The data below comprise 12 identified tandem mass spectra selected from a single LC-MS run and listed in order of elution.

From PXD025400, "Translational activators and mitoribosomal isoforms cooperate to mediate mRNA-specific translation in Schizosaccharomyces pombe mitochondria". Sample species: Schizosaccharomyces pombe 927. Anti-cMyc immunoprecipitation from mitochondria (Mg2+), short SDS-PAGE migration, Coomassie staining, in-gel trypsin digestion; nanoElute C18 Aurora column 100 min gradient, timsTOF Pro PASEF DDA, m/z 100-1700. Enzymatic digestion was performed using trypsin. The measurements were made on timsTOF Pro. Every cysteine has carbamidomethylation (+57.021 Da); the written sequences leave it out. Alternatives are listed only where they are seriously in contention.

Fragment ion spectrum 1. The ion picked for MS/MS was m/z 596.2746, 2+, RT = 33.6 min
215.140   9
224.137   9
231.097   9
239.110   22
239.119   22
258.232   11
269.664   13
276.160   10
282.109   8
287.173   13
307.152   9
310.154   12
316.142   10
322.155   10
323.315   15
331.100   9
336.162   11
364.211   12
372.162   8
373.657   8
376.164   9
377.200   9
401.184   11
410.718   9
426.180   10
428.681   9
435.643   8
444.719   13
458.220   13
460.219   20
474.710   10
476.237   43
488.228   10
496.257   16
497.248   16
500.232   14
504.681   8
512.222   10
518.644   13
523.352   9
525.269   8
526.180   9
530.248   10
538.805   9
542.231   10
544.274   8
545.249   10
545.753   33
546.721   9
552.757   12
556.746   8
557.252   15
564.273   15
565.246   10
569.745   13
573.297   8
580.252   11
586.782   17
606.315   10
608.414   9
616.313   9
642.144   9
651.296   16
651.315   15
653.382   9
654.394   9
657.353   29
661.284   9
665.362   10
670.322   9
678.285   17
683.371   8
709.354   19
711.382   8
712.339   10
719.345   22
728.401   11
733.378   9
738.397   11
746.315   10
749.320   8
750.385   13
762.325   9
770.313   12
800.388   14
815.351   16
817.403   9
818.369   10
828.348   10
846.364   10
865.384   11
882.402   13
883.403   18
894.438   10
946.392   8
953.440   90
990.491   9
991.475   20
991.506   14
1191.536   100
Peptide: THAYGWEAEK (0.99)
Ions assigned: 239.110 b2; 276.160 y2; 310.154 b3; 458.220 y4-H2O; 476.237 y4; 512.222 b5-H2O; 545.753 y9^2+; 719.345 y6; 865.384 y7-NH3; 882.402 y7; 953.440 y8

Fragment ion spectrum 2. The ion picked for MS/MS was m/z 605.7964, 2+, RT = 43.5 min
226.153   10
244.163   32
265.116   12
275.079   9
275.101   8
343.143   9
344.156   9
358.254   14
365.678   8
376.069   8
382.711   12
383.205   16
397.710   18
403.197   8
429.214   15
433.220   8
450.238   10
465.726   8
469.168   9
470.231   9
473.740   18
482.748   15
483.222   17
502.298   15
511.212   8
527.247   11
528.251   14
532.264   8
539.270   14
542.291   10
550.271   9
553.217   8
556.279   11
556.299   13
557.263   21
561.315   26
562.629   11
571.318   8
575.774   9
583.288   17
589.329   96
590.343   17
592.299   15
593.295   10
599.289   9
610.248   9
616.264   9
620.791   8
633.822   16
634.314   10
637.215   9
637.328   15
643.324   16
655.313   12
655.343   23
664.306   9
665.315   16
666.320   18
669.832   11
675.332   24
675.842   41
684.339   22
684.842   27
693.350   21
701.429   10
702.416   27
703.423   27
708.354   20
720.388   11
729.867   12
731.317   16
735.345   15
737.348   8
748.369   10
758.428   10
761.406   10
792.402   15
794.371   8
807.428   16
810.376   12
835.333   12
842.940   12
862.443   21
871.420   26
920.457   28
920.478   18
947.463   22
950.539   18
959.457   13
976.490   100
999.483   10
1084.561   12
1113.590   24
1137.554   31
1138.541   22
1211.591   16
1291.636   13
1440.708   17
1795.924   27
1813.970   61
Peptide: AYGGCLSANAVK (0.90)
Ions assigned: 502.298 y5; 571.318 y6-H2O; 589.329 y6; 702.416 y7; 862.443 y8; 959.457 y10-NH3; 976.490 y10

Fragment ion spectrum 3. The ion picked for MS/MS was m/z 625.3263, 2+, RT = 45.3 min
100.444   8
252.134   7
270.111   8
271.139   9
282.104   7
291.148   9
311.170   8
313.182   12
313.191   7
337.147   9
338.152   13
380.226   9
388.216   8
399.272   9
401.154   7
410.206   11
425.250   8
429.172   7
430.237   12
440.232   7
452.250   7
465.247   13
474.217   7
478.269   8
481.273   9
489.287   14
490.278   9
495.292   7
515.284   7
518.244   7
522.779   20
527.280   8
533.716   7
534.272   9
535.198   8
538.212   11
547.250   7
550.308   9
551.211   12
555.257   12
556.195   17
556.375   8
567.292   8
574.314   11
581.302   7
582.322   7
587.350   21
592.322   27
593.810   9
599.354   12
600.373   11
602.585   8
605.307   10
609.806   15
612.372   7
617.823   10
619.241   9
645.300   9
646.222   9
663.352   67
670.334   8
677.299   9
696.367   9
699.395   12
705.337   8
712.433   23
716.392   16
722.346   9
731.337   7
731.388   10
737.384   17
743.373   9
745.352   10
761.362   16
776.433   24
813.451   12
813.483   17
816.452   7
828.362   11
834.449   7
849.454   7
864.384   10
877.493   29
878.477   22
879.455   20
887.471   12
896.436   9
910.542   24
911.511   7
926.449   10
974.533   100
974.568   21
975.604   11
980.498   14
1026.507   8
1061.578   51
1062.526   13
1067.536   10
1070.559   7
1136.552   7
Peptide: TSSPTLAM[Oxidation]NIAK (0.99)
Ions assigned: 430.237 y8-H2O^2+; 474.217 b5; 522.779 y10-NH3^2+; 592.322 y5; 599.354 y6-CH4SO; 663.352 y6; 712.433 y7-CH4SO; 776.433 y7; 813.483 y8-CH4SO; 877.493 y8; 910.542 y9-CH4SO; 974.533 y9; 1061.578 y10

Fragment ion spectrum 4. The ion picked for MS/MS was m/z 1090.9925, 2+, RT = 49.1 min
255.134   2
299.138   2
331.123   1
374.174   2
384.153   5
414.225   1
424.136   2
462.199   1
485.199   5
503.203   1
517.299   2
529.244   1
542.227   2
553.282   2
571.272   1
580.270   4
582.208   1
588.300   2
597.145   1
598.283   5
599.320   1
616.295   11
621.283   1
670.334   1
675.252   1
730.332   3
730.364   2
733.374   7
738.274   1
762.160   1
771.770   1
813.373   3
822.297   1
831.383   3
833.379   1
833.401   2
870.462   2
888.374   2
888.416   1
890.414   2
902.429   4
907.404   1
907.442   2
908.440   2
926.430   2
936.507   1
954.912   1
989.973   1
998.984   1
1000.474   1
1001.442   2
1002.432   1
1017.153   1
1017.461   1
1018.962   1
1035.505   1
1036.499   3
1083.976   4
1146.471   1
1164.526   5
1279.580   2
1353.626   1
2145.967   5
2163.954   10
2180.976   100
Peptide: ADGSATINTADEQSSTDELQK (0.99)
Ions assigned: 331.123 b4; 384.153 b5-H2O; 485.199 b6-H2O; 503.203 b6; 517.299 y4; 588.300 a7; 598.283 b7-H2O; 616.295 b7; 730.332 b8; 733.374 y6; 813.373 b9-H2O; 831.383 b9; 890.414 y16^2+; 902.429 b10; 907.442 y8; 908.440 y8 M+1; 1017.461 b11; 1035.505 y9; 1146.471 b12; 1164.526 y10; 1279.580 y11; 2180.976 precursor

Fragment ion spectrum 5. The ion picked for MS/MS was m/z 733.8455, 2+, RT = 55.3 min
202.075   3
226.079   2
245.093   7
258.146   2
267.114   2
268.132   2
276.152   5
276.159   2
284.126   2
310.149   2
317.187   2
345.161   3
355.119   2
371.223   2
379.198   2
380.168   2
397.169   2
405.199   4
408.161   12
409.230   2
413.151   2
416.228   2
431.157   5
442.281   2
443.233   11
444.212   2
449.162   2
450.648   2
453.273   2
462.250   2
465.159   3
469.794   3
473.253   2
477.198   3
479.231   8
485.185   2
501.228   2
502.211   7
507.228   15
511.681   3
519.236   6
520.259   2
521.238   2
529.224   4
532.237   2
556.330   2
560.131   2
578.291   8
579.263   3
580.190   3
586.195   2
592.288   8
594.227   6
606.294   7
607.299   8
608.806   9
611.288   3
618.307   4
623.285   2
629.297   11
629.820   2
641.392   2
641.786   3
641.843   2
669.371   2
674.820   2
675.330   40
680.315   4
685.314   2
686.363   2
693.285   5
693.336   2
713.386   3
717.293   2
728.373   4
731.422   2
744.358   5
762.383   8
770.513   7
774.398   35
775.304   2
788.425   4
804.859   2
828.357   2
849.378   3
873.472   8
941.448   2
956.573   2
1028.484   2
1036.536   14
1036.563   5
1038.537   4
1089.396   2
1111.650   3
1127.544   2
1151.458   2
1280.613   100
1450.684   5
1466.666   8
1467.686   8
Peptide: DAPM[Oxidation]YVVGVNEEK (0.99)
Ions assigned: 245.093 int PM[Oxidation]; 258.146 y2-H2O; 276.152 y2; 284.126 b3; 405.199 y3; 408.161 int PM[Oxidation]Y; 413.151 b4-H2O; 431.157 b4; 501.228 y4-H2O; 502.211 y4-NH3; 507.228 int PM[Oxidation]YV; 519.236 y4; 592.288 y10^2+; 594.227 b5; 606.294 int PM[Oxidation]YVV; 618.307 y5; 675.330 y6; 693.285 b6; 774.398 y7; 849.378 b8; 873.472 y8; 1036.536 y9; 1280.613 y11

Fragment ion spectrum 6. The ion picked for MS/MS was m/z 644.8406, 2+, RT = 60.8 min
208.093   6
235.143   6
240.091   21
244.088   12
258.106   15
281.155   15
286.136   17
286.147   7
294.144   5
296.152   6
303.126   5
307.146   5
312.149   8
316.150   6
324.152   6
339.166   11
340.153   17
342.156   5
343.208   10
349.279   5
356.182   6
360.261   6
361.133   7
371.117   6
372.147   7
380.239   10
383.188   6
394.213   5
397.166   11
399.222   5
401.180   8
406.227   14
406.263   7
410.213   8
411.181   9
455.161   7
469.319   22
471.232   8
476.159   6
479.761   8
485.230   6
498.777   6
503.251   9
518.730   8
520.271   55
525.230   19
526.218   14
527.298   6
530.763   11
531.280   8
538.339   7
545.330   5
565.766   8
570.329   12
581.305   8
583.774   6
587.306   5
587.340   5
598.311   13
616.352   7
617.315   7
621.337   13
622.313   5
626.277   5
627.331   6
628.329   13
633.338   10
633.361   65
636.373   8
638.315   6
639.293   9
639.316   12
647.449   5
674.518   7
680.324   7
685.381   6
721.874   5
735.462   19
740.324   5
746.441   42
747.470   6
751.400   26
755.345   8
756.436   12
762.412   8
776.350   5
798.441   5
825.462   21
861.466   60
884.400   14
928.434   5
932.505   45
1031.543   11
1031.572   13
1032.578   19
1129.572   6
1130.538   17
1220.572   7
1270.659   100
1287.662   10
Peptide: QEVADILNATSK (0.99)
Ions assigned: 258.106 b2; 339.166 b3-H2O; 340.153 b3-NH3; 399.222 int VADI; 406.227 y4; 411.181 b4-NH3; 503.251 y5-NH3; 520.271 y5; 525.230 b5-H2O; 526.218 b5-NH3; 633.361 y6; 638.315 b6-H2O; 639.293 b6-NH3; 746.441 y7; 751.400 b7-H2O; 861.466 y8; 932.505 y9; 1031.572 y10

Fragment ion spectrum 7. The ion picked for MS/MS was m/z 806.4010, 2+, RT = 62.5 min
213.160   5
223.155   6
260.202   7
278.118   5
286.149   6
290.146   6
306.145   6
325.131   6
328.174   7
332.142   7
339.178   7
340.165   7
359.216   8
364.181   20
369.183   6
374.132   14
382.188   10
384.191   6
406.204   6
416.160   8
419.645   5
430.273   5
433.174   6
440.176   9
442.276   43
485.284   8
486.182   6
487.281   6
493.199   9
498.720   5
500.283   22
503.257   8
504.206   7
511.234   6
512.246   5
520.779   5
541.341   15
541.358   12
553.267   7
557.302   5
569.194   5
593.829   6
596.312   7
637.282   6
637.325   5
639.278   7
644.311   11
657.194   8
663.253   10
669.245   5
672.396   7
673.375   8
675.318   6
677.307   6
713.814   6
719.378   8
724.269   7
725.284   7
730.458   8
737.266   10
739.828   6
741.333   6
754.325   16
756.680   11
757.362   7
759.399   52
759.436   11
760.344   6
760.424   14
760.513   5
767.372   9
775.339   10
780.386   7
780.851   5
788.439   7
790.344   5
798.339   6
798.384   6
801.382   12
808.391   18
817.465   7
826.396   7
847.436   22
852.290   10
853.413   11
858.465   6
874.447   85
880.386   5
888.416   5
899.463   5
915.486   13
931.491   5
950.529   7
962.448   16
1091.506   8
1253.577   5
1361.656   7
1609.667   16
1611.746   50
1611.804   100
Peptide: HIMEWGVANANELK (0.99)
Ions assigned: 223.155 a2; 260.202 y2; 364.181 b3-H2O; 382.188 b3; 511.234 b4; 557.302 y5-NH3; 754.325 b6; 759.399 y7; 853.413 b7; 858.465 y8; 915.486 y9; 1091.506 b10-H2O; 1361.656 y12; 1611.804 precursor

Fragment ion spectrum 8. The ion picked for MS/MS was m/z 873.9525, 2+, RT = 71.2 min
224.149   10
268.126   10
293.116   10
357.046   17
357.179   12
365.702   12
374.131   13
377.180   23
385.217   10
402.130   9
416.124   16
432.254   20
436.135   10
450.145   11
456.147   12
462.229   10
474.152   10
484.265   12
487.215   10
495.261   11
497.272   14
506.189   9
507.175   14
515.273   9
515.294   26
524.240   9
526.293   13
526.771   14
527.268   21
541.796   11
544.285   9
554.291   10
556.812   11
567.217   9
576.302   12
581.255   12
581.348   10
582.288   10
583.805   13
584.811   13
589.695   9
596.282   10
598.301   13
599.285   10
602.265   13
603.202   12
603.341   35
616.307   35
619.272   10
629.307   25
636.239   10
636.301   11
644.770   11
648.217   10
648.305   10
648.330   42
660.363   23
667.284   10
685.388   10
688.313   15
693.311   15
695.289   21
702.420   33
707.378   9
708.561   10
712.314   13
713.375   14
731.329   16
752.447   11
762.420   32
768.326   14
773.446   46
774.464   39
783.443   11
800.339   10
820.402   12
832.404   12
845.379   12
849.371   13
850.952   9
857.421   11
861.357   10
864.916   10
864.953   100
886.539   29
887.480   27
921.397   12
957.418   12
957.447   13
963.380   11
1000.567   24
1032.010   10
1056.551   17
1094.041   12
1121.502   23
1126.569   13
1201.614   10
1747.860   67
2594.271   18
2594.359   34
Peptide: QIFDDQNIAVNQITK (0.90)
Ions assigned: 487.215 b4-NH3; 506.189 int FDDQ; 603.341 y5; 619.272 b5; 685.388 y6-NH3; 702.420 y6; 773.446 y7; 861.357 b7; 864.953 precursor-H2O^2+; 886.539 y8; 957.418 b8-NH3; 1000.567 y9; 1126.569 b10-H2O

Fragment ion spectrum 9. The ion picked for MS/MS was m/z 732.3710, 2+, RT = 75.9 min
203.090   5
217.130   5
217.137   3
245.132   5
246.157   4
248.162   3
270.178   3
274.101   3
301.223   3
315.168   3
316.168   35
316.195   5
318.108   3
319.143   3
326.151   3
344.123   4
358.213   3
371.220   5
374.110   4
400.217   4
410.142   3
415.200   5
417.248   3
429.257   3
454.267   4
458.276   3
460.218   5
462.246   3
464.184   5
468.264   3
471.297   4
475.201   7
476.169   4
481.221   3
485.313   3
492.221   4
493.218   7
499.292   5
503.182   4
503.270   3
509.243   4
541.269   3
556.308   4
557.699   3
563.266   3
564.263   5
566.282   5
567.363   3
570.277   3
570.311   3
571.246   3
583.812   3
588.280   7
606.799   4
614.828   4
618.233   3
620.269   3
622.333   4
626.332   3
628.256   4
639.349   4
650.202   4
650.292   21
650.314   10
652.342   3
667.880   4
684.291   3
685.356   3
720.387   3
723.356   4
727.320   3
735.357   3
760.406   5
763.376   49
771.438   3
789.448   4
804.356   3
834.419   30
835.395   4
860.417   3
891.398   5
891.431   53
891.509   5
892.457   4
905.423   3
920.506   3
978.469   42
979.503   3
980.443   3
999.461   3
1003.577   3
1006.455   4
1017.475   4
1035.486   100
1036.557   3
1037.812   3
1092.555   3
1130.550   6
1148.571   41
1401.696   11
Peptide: AMILGSGALSAMDAR (0.99)
Ions assigned: 217.137 int MI-CO; 245.132 int MI; 246.157 y2; 315.168 int LGSG; 316.168 b3; 358.213 int MIL; 429.257 b4; 468.264 b5-H2O; 475.201 y4-NH3; 481.221 y10-NH3^2+; 492.221 y4; 509.243 y11-H2O^2+; 563.266 y5; 566.282 y12-NH3^2+; 622.333 y13-H2O^2+; 650.292 y6; 723.356 precursor-H2O^2+; 763.376 y7; 834.419 y8; 891.431 y9; 978.469 y10; 1017.475 y11-H2O; 1035.486 y11; 1130.550 y12-H2O; 1148.571 y12

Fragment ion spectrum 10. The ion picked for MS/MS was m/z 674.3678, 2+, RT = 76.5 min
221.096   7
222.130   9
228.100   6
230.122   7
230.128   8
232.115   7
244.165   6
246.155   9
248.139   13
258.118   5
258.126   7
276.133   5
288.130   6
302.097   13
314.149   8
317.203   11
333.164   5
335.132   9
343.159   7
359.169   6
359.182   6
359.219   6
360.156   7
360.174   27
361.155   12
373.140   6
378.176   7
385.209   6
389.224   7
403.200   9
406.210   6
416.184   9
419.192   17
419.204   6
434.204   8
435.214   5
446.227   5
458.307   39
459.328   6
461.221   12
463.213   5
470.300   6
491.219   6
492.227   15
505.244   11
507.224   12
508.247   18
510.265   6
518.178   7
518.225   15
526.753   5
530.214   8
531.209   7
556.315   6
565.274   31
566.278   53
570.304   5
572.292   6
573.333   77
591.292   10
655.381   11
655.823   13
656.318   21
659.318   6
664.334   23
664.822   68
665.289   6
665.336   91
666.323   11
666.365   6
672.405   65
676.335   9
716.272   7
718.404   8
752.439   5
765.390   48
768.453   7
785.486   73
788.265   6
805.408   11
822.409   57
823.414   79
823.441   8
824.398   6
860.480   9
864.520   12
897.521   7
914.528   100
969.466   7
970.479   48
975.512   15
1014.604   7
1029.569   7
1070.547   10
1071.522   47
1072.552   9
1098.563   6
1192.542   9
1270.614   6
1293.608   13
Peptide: YGNVELVDGLLR (0.99)
Ions assigned: 221.096 b2; 335.132 b3; 343.159 int NVE; 385.209 int LVDG; 406.210 a4; 434.204 b4; 458.307 y4; 556.315 y5-NH3; 573.333 y5; 655.381 y6-NH3; 672.405 y6; 676.335 b6; 768.453 y7-NH3; 785.486 y7; 897.521 y8-NH3; 914.528 y8
Apparently also in the isolation window: QFTFGTVGFDAR [z=2] - 246.155 y2; 276.133 b2; 508.247 y4; 565.274 y5; 765.390 y7; 822.409 y8

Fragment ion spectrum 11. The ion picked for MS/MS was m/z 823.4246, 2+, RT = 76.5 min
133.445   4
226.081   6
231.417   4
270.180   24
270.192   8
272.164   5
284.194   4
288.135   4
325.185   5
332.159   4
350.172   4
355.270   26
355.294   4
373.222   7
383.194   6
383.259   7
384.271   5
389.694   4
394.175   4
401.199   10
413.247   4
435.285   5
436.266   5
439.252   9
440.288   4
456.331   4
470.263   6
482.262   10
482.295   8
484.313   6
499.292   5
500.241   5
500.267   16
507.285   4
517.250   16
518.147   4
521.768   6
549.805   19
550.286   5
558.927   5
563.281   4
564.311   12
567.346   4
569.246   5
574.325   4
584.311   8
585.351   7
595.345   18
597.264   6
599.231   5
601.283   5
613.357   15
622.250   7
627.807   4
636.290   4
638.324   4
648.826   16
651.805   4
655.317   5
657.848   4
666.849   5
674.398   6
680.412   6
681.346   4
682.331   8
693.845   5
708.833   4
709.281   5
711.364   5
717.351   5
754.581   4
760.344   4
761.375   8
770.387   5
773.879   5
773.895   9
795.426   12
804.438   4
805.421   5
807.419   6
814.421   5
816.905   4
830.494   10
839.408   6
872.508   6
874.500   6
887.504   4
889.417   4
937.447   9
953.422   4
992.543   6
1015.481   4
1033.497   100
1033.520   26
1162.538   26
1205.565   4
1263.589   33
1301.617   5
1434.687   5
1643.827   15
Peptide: VIGITEPEQDEIFR (0.99)
Ions assigned: 270.180 b3; 284.194 int IGI; 355.270 a4; 383.259 b4; 484.313 b5; 517.250 y8^2+; 564.311 y4; 595.345 b6-H2O; 599.231 int PEQDE; 613.357 b6; 708.833 y12-NH3^2+; 717.351 y12^2+; 773.895 y13^2+; 814.421 precursor-H2O^2+; 1015.481 y8-H2O; 1033.497 y8; 1162.538 y9; 1263.589 y10

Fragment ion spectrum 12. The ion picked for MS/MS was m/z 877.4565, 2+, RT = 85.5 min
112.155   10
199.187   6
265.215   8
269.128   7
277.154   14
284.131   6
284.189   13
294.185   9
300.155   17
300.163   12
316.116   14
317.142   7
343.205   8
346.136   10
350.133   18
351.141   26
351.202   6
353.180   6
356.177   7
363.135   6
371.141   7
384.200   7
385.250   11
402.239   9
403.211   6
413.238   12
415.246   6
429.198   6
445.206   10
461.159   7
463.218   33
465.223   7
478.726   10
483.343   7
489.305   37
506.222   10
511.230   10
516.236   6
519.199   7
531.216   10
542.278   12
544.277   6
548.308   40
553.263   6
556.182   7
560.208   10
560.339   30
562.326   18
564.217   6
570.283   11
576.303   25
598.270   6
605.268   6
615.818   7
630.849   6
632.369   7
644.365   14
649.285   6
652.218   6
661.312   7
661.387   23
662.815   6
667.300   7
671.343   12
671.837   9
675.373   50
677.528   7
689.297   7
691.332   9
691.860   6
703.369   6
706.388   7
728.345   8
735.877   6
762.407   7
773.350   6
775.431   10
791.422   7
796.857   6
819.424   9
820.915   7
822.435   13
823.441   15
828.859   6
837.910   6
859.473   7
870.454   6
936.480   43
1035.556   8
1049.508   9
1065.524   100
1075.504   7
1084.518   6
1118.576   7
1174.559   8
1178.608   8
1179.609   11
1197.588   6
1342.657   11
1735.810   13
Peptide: LLGEYIENFDATQLK (0.99)
Ions assigned: 300.155 int LGE; 350.133 int GEY; 403.211 y7-NH3^2+; 413.238 b4; 463.218 int LGEY; 489.305 y4; 548.308 a5; 560.339 y5; 576.303 b5; 671.343 y11^2+; 675.373 y6; 820.915 y14^2+; 822.435 y7; 936.480 y8; 1065.524 y9; 1178.608 y10; 1179.609 y10 M+1